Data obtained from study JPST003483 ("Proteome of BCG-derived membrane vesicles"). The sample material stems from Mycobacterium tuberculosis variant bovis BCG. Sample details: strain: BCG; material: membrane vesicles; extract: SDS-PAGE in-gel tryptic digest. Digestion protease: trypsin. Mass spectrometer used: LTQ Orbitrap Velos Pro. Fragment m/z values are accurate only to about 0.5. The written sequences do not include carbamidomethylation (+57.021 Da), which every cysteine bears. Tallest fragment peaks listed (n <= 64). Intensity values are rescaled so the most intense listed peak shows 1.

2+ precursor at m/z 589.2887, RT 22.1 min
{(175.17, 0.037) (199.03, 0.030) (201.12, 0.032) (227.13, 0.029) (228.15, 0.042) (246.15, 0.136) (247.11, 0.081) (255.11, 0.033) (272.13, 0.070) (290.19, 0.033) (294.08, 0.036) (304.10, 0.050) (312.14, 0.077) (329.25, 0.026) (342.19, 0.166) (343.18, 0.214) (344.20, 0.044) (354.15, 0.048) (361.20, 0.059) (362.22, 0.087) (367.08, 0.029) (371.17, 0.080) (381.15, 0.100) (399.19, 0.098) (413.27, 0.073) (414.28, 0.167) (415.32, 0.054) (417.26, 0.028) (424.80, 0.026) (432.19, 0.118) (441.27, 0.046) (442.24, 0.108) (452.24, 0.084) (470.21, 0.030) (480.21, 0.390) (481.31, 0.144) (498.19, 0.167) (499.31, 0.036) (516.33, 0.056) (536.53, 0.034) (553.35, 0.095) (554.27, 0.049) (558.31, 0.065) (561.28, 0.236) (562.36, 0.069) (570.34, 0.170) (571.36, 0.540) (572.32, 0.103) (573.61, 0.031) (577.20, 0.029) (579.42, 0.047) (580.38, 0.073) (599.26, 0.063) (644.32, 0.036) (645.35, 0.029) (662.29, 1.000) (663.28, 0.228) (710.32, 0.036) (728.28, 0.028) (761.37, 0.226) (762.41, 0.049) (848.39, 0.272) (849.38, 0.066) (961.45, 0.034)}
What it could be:
  ESLSVTEQER: 99%
Modifications: none
Chemical formula: C47H80N14O21
Calculated mass: 1176.5622 Da
Mass error: +0.5 ppm
Share of listed intensity explained: 51%
Cleavages seen: 8 of 9
Source protein: Dye-decolorizing peroxidase (dyp, I6Y4U9)
Position in protein: 191-200
Organism: Mycobacterium tuberculosis
Observed mass: 1176.563 Da
Order taken from the database: E1-S2
Ion assignments:
{(175.17, 0.037)[y1] (199.03, 0.030)[b2-H2O] (201.12, 0.032)[?] (227.13, 0.029)[?] (228.15, 0.042)[?] (246.15, 0.136)[?] (247.11, 0.081)[?] (255.11, 0.033)[?] (272.13, 0.070)[?] (290.19, 0.033)[?] (294.08, 0.036)[?] (304.10, 0.050)[y2] (312.14, 0.077)[b3-H2O] (329.25, 0.026)[?] (342.19, 0.166)[?] (343.18, 0.214)[?] (344.20, 0.044)[?] (354.15, 0.048)[?] (361.20, 0.059)[?] (362.22, 0.087)[?] (367.08, 0.029)[?] (371.17, 0.080)[?] (381.15, 0.100)[y6 2+] (399.19, 0.098)[b4-H2O] (413.27, 0.073)[?] (414.28, 0.167)[y3-H2O] (415.32, 0.054)[y3-H2O 13C] (417.26, 0.028)[b4] (424.80, 0.026)[y7 2+] (432.19, 0.118)[y3] (441.27, 0.046)[?] (442.24, 0.108)[?] (452.24, 0.084)[?] (470.21, 0.030)[?] (480.21, 0.390)[?] (481.31, 0.144)[?] (498.19, 0.167)[b5-H2O] (499.31, 0.036)[b5-H2O 13C] (516.33, 0.056)[b5] (536.53, 0.034)[?] (553.35, 0.095)[?] (554.27, 0.049)[?] (558.31, 0.065)[?] (561.28, 0.236)[y4] (562.36, 0.069)[y4 13C] (570.34, 0.170)[?] (571.36, 0.540)[?] (572.32, 0.103)[?] (573.61, 0.031)[?] (577.20, 0.029)[?] (579.42, 0.047)[?] (580.38, 0.073)[parent-H2O 2+] (599.26, 0.063)[b6-H2O] (644.32, 0.036)[y5-H2O] (645.35, 0.029)[?] (662.29, 1.000)[y5] (663.28, 0.228)[y5 13C] (710.32, 0.036)[?] (728.28, 0.028)[b7-H2O] (761.37, 0.226)[y6] (762.41, 0.049)[y6 13C] (848.39, 0.272)[y7] (849.38, 0.066)[y7 13C] (961.45, 0.034)[y8]}